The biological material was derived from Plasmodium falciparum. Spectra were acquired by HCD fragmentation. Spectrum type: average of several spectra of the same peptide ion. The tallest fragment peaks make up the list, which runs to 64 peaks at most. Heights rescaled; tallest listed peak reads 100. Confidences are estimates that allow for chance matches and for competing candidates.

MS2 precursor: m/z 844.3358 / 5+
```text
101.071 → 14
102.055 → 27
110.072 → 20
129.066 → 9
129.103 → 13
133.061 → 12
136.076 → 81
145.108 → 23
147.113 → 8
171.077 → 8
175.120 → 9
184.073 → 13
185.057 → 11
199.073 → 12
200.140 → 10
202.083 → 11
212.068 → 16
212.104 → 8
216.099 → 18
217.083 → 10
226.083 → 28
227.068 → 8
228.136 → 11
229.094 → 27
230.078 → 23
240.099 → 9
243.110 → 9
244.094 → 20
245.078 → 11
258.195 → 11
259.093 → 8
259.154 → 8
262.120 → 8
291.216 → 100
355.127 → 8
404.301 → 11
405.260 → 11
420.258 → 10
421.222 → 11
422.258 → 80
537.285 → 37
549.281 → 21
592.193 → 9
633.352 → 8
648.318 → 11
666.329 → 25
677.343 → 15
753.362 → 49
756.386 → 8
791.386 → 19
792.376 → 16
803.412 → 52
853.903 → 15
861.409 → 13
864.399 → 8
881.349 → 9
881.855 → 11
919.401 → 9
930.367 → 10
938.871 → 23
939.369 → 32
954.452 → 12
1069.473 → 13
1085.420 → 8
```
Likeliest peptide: (+144.10)-FEQQNYDESYM(+15.99)DDDYEQNEEFNDNNQSEDMK(+144.10), very likely
Elemental formula: C169[13C]6H245N43[15N]2O73S2 | Monoisotopic mass: 4216.6426 Da | Intensity explained: 64% | Backbone bonds with an ion: 11 of 30 | Stretches of unproven order: F1-E2, E8-Q26
Ion assignments:
101.07: immonium Q
102.06: immonium E
136.08: immonium Y
145.11: tag ion
199.07: ES-18 internal
202.08: ND-28 internal
216.10: QS internal
217.08: ES internal
226.08: NE-18 internal
227.07: DE-18 internal
229.09: NN internal
230.08: ND internal
243.11: QN internal
244.09: NE internal
245.08: DE internal
259.09: EE internal
262.12: FN internal
291.22: y1
421.22: b2
422.26: y2
537.29: y3
549.28: b3
648.32: y4-18
666.33: y4
677.34: b4
753.36: y5
791.39: b5
792.38: b5 13C
864.40: y6-17
954.45: b6
1069.47: b7